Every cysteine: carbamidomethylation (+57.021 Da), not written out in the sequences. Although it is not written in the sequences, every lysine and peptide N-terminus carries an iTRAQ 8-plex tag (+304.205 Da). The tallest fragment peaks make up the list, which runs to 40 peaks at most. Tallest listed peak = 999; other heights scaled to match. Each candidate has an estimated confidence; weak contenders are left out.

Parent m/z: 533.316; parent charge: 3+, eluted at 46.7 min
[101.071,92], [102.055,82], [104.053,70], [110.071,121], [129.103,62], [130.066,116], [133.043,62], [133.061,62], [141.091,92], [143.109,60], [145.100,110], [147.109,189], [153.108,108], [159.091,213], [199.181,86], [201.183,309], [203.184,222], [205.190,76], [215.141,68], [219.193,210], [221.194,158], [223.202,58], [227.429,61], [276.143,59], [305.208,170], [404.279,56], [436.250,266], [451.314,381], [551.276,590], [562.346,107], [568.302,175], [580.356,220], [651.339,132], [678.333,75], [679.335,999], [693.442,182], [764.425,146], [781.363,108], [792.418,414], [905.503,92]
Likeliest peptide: MDQLLLEK
Match confidence: near certain, 99%
Mods: only the fixed ones
Elemental formula: C57[13C]14H124N16[15N]2O20S
Monoisotopic mass: 1596.9370 Da
Bonds covered: 7 of 7
Order not shown by the fragments: none
Fragment ions: immonium Q at 101.071, immonium E at 102.055, immonium M at 104.053, intact tag at 305.208, b1 at 436.250, y1 at 451.314, b2 at 551.276, y2-H2O at 562.346, y2 at 580.356, a3 at 651.339, b3 at 679.335, y3 at 693.442, a4 at 764.425, b4 at 792.418, b5 at 905.503

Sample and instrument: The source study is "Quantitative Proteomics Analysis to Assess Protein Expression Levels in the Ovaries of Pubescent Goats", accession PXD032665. organism=Capra hircus. Conditions of this sample: strain: Anhui white goat; material: ovary; itraq mix: prepubertal and pubertal ovaries. The peptides result from digestion with trypsin. Tandem mass spectra were obtained on Q Exactive HF.